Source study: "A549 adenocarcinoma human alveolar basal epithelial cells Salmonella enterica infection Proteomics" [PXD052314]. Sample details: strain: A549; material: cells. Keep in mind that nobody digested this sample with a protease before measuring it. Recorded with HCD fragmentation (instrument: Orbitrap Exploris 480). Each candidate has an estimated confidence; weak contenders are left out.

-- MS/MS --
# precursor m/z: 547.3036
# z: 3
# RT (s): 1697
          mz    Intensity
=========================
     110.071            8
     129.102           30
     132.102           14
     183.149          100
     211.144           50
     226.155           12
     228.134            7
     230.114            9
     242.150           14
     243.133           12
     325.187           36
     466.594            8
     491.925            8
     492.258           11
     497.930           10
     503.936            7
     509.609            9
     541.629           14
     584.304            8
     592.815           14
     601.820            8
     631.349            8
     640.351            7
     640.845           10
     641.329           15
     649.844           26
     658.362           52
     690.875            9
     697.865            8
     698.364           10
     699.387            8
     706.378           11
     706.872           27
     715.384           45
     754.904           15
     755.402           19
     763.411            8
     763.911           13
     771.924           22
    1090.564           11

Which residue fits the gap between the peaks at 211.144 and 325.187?
That is a gap of 114.043, so it matches asparagine (N) (residue mass 114.043).

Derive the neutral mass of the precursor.
Neutral mass: 1638.889 Da; formula: (m/z − 1.00728) × 3.

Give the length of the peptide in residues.
The peptide has 14 residues.

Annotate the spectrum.
132.10 y1 | 183.15 a2 | 211.14 b2 | 226.16 internal PK | 228.13 internal LN | 230.11 internal TQ | 242.15 y2-H2O | 243.13 y2-NH3 | 325.19 b3 | 541.63 precursor-NH3+++ | 631.35 b11-H2O++ | 640.35 b11++ | 649.84 y11-NH3++ | 658.36 y11++ | 690.88 b12++ | 706.38 y12-H2O++ | 706.87 y12-NH3++ | 715.38 y12++ | 754.90 b13++ | 755.40 b13++ 13C | 763.41 y13-NH3++ | 763.91 y13-NH3++ 13C | 771.92 y13++ | 1090.56 y9

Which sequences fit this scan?
1) PLNPKANREKMTQI	99%

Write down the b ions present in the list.
b2, b3, b11, b12 and b13.

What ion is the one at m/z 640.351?
m/z 640.351 = b11++; the first 11 residues (PLNPKANREKM), charge 2+.

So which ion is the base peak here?
The peak at m/z 183.149 comes from a2, that is, the first 2 residues (PL), charge 1+, minus CO.

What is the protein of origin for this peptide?
Actin, cytoplasmic 2 (ACTG1, P63261, Homo sapiens), residues 109 to 122; number of other genes with the same peptide: 9.